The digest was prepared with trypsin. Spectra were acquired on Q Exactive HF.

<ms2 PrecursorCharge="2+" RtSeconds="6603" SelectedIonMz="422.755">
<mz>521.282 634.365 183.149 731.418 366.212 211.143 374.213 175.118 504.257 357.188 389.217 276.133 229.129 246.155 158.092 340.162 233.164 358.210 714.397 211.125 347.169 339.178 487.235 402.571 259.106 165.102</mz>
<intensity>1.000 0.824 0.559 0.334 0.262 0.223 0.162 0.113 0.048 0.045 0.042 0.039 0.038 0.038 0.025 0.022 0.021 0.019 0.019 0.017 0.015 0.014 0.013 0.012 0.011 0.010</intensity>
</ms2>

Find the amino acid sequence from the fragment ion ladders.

The precursor m/z of 422.755 at charge 2+ translates to a neutral mass of 843.495 Da.

y series, reading in from the C-terminus, initial value water plus a proton (19.018):
y1 175.118: +156.100 = R
y2 246.155: +71.037 = A
y3 374.213: +128.058 = Q
y4 521.282: +147.069 = F
y5 634.365: +113.083 = L/I
y6 731.418: +97.053 = P
Last y -> MH+ (whole peptide): 113.08 = L/I

Peptide matched to the spectrum: LPLFQAR, computed mass 843.497 Da. Caveat: nothing in these steps tells L from I.

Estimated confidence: 99%
Fragment annotation: y4 (521.282), y5 (634.365), a2 (183.149), y6 (731.418), y6++ (366.212), b2 (211.143), y3 (374.213), y1 (175.118), y4-NH3 (504.257), y3-NH3 (357.188), int. LFQ (389.217), int. FQ (276.133), y2-NH3 (229.129), y2 (246.155), y1-NH3 (158.092), int. PLF (358.210), y6-NH3 (714.397), int. FQA (347.169)